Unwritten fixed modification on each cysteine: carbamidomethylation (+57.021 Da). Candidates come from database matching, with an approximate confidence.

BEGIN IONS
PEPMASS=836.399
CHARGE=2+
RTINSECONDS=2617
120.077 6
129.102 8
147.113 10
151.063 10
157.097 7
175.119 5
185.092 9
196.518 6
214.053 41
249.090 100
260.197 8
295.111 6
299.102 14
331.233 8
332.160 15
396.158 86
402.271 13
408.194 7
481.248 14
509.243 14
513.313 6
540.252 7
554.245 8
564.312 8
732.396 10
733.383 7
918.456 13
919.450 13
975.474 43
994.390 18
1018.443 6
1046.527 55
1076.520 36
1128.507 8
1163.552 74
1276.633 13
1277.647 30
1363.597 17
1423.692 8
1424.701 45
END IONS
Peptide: TM[+15.9949]FLSTGGESNEAAIK 99%
Modifications: oxidation on M2
Chemical formula: C70H114N18O27S
Theoretical neutral mass: 1670.7822 Da
Share of listed intensity explained: 59%
Precursor neutral mass: 1670.783 Da
Residues the ladder does not order: T1-M2, G8-E12
Ion assignments: b2 at 249.090, b3 at 396.158, y12 at 1163.552, y10 at 975.474, y11 at 1076.520, b3-CH4SO at 332.160, b4 at 509.243, a4 at 481.248, y13 at 1276.633, y4 at 402.271, y9 at 918.456, y1 at 147.113, b2-CH4SO at 185.092, y3 at 331.233, y2 at 260.197, y1-H2O at 129.102, internal-M[+15.9949]FL at 408.194, internal-M[+15.9949]F at 295.111

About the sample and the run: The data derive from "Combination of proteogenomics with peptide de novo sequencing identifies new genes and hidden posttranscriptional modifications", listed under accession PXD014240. organism=Sordaria macrospora. Enzyme used for proteolysis: trypsin.